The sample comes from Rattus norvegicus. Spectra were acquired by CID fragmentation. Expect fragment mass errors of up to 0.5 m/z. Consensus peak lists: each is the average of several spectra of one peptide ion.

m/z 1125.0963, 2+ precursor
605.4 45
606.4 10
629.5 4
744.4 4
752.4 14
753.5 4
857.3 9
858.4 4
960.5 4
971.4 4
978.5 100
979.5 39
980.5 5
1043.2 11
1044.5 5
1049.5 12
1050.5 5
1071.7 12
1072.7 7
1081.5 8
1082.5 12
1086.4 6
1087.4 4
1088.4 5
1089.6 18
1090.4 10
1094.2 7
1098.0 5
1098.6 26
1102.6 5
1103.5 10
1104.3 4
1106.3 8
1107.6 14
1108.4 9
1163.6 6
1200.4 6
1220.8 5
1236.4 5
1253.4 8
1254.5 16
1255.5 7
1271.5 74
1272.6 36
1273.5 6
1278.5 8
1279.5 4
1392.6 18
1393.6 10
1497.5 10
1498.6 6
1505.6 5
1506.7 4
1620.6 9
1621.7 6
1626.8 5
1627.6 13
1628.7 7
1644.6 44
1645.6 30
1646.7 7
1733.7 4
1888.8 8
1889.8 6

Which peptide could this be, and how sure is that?
VFVAVLDINDNAPEFPFTIK - 0.99

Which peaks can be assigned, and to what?
605.4 y5
606.4 y5 M+1
629.5 b6
744.4 b7
752.4 y6
857.3 b8
858.4 b8 M+1
960.5 y8-18
971.4 b9
978.5 y8
979.5 y8 M+1
1049.5 y9
1050.5 y9 M+1
1086.4 b10
1087.4 b10 M+1
1163.6 y10
1200.4 b11
1253.4 b12-18
1254.5 b12-17
1255.5 b12-17 M+1
1271.5 b12
1272.6 b12 M+1
1278.5 y11
1279.5 y11 M+1
1392.6 y12
1393.6 y12 M+1
1497.5 b14
1498.6 b14 M+1
1505.6 y13
1506.7 y13 M+1
1620.6 y14
1621.7 y14 M+1
1626.8 b15-18
1627.6 b15-17
1628.7 b15-17 M+1
1644.6 b15
1645.6 b15 M+1
1733.7 y15
1888.8 b17
1889.8 b17 M+1

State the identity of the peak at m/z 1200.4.
It is b11 at m/z 1200.4: the first 11 residues (VFVAVLDINDN), charge 1+.

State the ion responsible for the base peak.
The signal at m/z 978.5 corresponds to y8, namely the last 8 residues (PEFPFTIK), charge 1+.